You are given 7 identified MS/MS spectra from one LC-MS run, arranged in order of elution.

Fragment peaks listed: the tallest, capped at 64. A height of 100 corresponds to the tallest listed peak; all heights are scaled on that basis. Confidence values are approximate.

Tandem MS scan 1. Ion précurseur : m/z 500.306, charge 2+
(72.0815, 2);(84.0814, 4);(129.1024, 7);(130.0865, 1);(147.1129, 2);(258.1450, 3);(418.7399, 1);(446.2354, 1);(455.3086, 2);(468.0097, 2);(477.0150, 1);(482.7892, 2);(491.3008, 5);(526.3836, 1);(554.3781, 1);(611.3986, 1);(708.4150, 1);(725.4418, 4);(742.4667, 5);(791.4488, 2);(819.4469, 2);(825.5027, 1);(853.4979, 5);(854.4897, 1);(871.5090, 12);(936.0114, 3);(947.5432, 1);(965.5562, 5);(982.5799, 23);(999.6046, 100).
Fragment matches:
- imm(V), 72.0815
- imm(K-NH3), 84.0814
- y1-H2O, 129.1024
- y1-NH3, 130.0865
- y1, 147.1129
- y2-NH3, 258.1450
- b8-NH3++, 418.7399
- y4, 446.2354
- b4, 455.3086
- precursor-H2O++, 491.3008
- a5, 526.3836
- b5, 554.3781
- b6, 611.3986
- b7-NH3, 708.4150
- b7, 725.4418
- a8, 825.5027
- b8, 853.4979
- precursor, 999.6046
Interpretation: RIGKVGNQK
Probability: 90%
Chemical formula: C42H78N16O12; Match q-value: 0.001

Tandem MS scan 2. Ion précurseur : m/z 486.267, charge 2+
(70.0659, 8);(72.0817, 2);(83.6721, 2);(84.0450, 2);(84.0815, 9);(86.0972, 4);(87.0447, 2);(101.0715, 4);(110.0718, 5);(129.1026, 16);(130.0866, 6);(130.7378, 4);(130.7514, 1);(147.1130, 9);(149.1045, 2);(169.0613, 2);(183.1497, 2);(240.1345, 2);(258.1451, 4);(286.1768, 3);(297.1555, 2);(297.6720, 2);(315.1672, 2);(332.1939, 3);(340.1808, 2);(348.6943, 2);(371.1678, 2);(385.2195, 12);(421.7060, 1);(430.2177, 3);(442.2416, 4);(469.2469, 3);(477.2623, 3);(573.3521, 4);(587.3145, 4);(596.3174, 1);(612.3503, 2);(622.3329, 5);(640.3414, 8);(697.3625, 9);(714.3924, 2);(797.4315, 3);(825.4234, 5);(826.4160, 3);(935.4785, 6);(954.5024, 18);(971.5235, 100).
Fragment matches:
- imm(P), 70.0659
- imm(Q-NH3), 84.0450
- imm(K-NH3), 84.0815
- imm(L/I), 86.0972
- imm(Q), 101.0715
- y1-H2O, 129.1026
- y1-NH3, 130.0866
- y1, 147.1130
- y2-NH3, 258.1451
- y3-NH3, 315.1672
- y3, 332.1939
- b7-H2O++, 340.1808
- b3, 385.2195
- b4, 442.2416
- precursor-H2O++, 477.2623
- y6, 587.3145
- a6, 612.3503
- b6-H2O, 622.3329
- b6, 640.3414
- b7, 697.3625
- a8, 797.4315
- b8, 825.4234
- precursor, 971.5235
Interpretation: RIDGPTGQK
Probability: 99%
Chemical formula: C40H70N14O14; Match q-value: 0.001

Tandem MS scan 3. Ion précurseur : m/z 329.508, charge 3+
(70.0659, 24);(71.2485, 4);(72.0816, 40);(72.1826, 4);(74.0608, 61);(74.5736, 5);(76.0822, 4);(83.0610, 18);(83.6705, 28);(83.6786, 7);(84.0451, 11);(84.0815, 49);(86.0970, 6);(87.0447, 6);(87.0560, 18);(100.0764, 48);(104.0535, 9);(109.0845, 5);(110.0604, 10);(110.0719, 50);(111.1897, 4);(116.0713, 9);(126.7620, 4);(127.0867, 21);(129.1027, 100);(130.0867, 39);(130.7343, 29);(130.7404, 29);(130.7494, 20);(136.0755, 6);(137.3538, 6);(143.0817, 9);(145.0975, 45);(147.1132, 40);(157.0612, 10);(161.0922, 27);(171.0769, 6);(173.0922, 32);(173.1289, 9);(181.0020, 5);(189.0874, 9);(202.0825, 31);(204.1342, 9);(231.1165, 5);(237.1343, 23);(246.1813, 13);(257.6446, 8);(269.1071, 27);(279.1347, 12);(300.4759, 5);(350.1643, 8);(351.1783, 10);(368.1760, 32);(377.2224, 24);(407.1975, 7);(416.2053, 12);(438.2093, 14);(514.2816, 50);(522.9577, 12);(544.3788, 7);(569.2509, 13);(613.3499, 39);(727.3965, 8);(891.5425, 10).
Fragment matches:
- imm(V), 72.0816
- y1++, 74.0608
- imm(K-NH3), 84.0815
- imm(N), 87.0560
- imm(M), 104.0535
- imm(H), 110.0719
- y1-H2O, 129.1027
- y1-NH3, 130.0867
- a2, 145.0975
- y1, 147.1132
- b2, 173.0922
- y2, 246.1813
- y4++, 257.6446
- int. NVH, 351.1783
- int. VHM, 368.1760
- y3, 377.2224
- int. SNVH, 438.2093
- y4, 514.2816
- y5, 613.3499
- y6, 727.3965
Interpretation: ATSNVHMVK
Probability: 99%
Chemical formula: C41H71N13O13S; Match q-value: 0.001

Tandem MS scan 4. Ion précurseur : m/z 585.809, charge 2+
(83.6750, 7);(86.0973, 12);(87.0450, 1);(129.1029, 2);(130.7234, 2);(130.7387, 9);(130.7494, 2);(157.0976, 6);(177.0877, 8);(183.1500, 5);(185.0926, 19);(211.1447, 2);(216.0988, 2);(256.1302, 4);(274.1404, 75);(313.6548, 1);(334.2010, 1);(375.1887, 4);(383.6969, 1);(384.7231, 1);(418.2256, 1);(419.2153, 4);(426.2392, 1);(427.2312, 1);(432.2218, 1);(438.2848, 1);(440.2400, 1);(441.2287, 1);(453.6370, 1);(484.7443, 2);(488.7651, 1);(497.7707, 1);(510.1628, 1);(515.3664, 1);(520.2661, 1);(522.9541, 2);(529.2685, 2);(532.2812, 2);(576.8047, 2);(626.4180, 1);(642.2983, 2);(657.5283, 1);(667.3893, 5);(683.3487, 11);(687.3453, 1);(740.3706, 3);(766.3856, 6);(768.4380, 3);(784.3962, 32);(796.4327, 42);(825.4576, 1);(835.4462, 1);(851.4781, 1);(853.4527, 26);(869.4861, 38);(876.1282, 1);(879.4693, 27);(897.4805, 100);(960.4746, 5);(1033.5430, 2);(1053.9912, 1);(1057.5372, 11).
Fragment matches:
- imm(L/I), 86.0973
- int. PS-CO, 157.0976
- y2, 177.0877
- a2, 183.1500
- int. PS, 185.0926
- b2, 211.1447
- y3-H2O, 256.1302
- y3, 274.1404
- b6++, 334.2010
- y4, 375.1887
- b4, 438.2848
- b8-H2O++, 440.2400
- b9-H2O++, 488.7651
- b9++, 497.7707
- y10-H2O++, 520.2661
- y10++, 529.2685
- b10-H2O++, 532.2812
- precursor-H2O++, 576.8047
- b6, 667.3893
- int. PARTQE, 683.3487
- a7, 768.4380
- b7, 796.4327
- a8, 869.4861
- b8-H2O, 879.4693
- b8, 897.4805
- y9, 960.4746
- y10, 1057.5372
Interpretation: LPARTQETPSA
Probability: 99%
Chemical formula: C49H83N15O18; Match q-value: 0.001

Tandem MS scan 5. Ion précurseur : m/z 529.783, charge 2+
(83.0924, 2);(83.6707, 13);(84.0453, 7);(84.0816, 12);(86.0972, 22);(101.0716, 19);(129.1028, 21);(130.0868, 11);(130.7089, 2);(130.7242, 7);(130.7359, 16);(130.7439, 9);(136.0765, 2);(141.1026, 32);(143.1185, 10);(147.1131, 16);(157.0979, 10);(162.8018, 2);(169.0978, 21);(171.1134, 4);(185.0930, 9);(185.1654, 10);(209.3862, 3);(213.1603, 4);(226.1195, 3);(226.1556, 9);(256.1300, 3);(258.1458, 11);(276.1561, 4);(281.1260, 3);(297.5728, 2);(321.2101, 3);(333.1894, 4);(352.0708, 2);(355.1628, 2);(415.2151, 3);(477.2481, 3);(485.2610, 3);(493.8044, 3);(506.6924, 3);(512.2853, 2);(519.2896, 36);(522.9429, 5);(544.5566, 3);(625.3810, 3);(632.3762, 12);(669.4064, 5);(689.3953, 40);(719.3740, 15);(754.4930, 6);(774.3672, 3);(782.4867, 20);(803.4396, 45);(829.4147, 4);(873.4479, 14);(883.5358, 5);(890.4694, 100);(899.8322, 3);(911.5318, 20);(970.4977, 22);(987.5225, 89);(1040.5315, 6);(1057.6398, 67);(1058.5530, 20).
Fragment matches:
- imm(L/I), 86.0972
- a2, 141.1026
- int. GL-CO, 143.1185
- int. PS-CO, 157.0979
- b2, 169.0978
- int. GL, 171.1134
- int. PS, 185.0930
- b3, 256.1300
- int. GLS, 258.1458
- y3, 333.1894
- b10++, 485.2610
- y5, 519.2896
- y6, 632.3762
- y7, 689.3953
- y8, 803.4396
- y9-NH3, 873.4479
- y9, 890.4694
- y10-NH3, 970.4977
- y10, 987.5225
Interpretation: APSNGLSVRSA
Probability: 99%
Chemical formula: C43H75N15O16; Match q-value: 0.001

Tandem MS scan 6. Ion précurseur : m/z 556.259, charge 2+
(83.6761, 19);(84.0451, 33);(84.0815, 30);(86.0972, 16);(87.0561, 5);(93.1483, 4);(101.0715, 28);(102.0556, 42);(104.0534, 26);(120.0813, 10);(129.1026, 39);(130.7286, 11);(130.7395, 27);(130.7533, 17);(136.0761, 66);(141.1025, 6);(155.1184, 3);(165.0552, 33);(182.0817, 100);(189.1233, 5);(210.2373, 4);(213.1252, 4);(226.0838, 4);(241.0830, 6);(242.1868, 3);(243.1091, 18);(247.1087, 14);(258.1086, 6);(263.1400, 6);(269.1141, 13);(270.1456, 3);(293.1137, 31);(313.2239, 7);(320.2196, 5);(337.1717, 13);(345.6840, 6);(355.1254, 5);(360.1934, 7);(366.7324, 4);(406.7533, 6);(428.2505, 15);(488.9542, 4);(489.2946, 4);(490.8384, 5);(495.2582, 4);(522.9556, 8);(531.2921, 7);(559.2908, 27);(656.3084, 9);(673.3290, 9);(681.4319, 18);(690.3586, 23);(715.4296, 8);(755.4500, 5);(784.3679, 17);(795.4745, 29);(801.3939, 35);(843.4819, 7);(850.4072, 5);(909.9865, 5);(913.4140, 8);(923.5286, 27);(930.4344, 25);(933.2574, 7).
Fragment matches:
- imm(E-H2O), 84.0451
- imm(K-NH3), 84.0815
- imm(L/I), 86.0972
- imm(N), 87.0561
- imm(Q), 101.0715
- imm(E), 102.0556
- imm(M), 104.0534
- imm(Y), 136.0761
- y1, 182.0817
- b2, 242.1868
- int. NQ, 243.1091
- int. QE, 258.1086
- y2-H2O, 293.1137
- b3, 313.2239
- b6++, 337.1717
- b4, 428.2505
- b5, 559.2908
- b6-NH3, 656.3084
- b6, 673.3290
- b7-NH3, 784.3679
- b7, 801.3939
- b8-NH3, 913.4140
- b8, 930.4344
Interpretation: KLADMNQEY
Probability: 99%
Chemical formula: C47H74N12O17S; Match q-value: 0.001

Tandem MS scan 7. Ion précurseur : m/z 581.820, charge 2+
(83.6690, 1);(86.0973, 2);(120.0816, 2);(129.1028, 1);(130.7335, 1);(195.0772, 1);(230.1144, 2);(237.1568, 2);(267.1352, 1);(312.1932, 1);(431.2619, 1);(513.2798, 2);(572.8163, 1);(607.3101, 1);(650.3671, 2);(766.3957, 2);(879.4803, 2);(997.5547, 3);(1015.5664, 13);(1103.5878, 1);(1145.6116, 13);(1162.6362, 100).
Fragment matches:
- imm(L/I), 86.0973
- imm(F), 120.0816
- y2, 267.1352
- b4, 513.2798
- precursor-H2O++, 572.8163
- y5, 650.3671
- b6-NH3, 766.3957
- b7-NH3, 879.4803
- b8, 997.5547
- precursor, 1162.6362
Interpretation: RQLDRNLTF
Probability: 90%
Chemical formula: C50H83N17O15; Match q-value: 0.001

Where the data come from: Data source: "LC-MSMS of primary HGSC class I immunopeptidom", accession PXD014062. The sample analysed here came from Homo sapiens. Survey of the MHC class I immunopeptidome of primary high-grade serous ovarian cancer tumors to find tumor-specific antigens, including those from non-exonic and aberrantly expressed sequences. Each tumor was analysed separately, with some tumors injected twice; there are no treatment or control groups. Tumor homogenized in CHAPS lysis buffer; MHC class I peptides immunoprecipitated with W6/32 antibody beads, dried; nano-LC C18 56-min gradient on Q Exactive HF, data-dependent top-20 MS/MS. Conditions of this sample: material: ovarian tumor tissue; clinical group: high-grade serous ovarian carcinoma; extract: MHC class I immunoprecipitated peptides (W6/32). A protease was not used on the sample before the peptides were measured. The mass spectrometer used for acquisition was Q Exactive HF.